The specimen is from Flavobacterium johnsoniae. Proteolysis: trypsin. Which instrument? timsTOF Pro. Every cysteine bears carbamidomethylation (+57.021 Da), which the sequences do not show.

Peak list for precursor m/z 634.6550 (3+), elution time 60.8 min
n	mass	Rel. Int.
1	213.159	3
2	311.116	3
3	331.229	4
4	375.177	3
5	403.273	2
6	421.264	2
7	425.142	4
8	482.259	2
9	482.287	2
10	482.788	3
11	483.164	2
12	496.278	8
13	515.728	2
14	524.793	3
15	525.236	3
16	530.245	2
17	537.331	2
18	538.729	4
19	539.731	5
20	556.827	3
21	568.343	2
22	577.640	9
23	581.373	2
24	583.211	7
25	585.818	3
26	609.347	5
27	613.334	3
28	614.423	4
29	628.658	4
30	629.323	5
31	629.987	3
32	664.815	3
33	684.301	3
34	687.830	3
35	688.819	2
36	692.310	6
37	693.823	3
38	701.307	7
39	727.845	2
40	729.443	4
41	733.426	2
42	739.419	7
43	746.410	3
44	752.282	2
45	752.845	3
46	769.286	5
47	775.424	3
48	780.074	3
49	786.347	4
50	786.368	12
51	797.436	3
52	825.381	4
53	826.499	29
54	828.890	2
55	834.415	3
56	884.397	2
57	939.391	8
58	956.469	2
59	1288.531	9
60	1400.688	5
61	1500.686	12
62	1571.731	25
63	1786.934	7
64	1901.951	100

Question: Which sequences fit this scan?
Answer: N[Deamidated]GHDGTWVAHPDLVAIAK [0.95]

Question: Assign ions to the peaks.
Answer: p 1901.951, y8 826.499, b15 1571.731, b14 1500.686, b15^2 786.368, b12 1288.531, b9 939.391, int PDLVA 496.278, b6 583.211, y17 1786.934, y14^2 739.419, b13^2 701.307, b13-H2O^2 692.310, b7 769.286, b4 425.142, y3 331.229, b10^2 538.729, p-H2O^3 628.658, y7 729.443, y6 614.423, int LV 213.159, y9^2 482.287

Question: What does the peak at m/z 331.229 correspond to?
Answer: m/z 331.229 corresponds to y3, i.e. the last 3 residues (IAK), charge 1+.

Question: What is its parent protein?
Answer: Malate synthase (Fjoh_1738, A5FJ45), residues 369 to 386.

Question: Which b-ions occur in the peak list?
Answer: b4, b6, b7, b9, b10, b12, b13, b14 and b15.